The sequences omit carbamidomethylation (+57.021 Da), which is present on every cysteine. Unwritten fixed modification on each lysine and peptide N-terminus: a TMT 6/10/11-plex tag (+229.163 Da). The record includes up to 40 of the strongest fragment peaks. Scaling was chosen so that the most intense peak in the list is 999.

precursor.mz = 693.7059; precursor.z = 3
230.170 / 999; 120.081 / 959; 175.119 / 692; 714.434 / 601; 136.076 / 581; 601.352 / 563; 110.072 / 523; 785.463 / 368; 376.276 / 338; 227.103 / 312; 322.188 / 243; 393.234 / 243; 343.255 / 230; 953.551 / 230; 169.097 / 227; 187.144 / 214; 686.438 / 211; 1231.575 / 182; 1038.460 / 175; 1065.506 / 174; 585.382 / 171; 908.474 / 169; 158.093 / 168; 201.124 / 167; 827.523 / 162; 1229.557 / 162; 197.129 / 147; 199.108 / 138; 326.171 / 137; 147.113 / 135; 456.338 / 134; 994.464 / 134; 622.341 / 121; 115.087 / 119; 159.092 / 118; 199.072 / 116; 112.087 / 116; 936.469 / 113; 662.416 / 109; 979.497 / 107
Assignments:
175.119 → y(1)
1038.460 → y(9)
601.352 → b(4)
714.434 → b(5)
827.523 → b(6)
158.093 → y(1)-NH3
686.438 → a(5)
112.087 → imm. R-NH3
120.081 → imm. F
230.170 → cleaved tag
Proposed peptide: TVNGLLTITENNNGFSR
Reliability: fairly high, 90%
Next best: n/a
Modified residues: only the fixed ones | Calculated mass: 2078.0959 Da | Precursor error: -0.0 ppm | Bond coverage: 5 of 16 | Source protein: GH07286p (Dmel\CG13850, Q9VD14)

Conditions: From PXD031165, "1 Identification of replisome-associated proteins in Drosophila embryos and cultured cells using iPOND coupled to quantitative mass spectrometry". Source species: Drosophila melanogaster. The sample: extract: iPOND streptavidin pull-down of EdU-labelled nascent chromatin; multiplexed conditions: EdU pulse and thymidine chase replicates. Protein cleavage by trypsin. Fragmentation was done with HCD.